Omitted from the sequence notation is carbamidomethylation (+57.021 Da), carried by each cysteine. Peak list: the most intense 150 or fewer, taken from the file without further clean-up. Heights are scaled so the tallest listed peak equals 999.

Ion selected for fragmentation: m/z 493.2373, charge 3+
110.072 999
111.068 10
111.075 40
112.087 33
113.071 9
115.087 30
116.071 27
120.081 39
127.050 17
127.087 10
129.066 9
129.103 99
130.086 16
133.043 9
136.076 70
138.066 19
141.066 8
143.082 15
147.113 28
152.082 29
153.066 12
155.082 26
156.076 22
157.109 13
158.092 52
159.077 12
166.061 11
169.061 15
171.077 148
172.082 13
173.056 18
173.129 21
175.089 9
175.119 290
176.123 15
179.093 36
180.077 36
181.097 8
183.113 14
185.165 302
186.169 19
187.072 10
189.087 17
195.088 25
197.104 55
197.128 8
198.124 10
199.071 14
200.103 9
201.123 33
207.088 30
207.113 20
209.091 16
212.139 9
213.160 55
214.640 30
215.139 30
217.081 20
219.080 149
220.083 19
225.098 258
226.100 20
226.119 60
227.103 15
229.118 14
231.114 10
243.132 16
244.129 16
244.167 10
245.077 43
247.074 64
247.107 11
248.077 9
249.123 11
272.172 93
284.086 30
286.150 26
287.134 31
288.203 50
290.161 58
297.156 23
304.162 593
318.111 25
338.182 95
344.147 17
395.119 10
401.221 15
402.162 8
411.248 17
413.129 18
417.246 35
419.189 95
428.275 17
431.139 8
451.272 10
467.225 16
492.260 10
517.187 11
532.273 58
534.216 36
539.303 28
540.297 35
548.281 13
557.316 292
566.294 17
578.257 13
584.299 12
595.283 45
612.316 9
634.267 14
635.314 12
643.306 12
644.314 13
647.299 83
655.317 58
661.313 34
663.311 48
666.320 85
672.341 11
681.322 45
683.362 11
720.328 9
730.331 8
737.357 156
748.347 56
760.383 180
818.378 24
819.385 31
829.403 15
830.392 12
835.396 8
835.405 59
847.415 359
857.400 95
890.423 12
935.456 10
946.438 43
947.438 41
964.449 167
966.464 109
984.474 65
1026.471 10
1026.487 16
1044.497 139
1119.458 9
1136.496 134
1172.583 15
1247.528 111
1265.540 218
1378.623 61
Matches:
- VIEGDEYDERPR 99%
Modifications: none | Theoretical neutral mass: 1476.6845 Da | Precursor mass error: +3.8 ppm | Intensity explained: 28% | Bonds covered: 10 of 11 | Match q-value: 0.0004 | Neutral mass: 1476.690 Da | Order not shown by the fragments: G4-D5
Ion assignments: y1+ = 175.119 | y2+ = 272.172 | y3+ = 428.275 | y3++ = 214.640 | y4+ = 557.316 | y5+ = 672.341 | y6+ = 835.405 | y7+ = 964.449 | y9+ = 1136.496 | y10+ = 1265.540 | y11+ = 1378.623 | b2+ = 213.160 | y1-H2O+ = 157.109 | y1-NH3+ = 158.092 | y3-NH3+ = 411.248 | y4-H2O+ = 539.303 | y5-NH3+ = 655.317 | y6-NH3+ = 818.378 | y7-H2O+ = 946.438 | y10-H2O+ = 1247.528 | a2+ = 185.165 | EGDE internal = 431.139 | imm R-NH3 = 112.087 | imm Y = 136.076 | y1+ M+1 = 176.123 | a2+ M+1 = 186.169 | y7-H2O+ M+1 = 947.438

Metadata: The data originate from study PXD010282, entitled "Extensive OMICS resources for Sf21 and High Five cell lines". Species in the dataset: Spodoptera frugiperda and Trichoplusia ni. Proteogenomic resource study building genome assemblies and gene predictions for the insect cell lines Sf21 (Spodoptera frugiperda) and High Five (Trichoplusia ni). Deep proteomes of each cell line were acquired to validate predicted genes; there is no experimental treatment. Protease: trypsin. Fragment peaks have been charge-reduced to 1+ wherever their charge could be determined.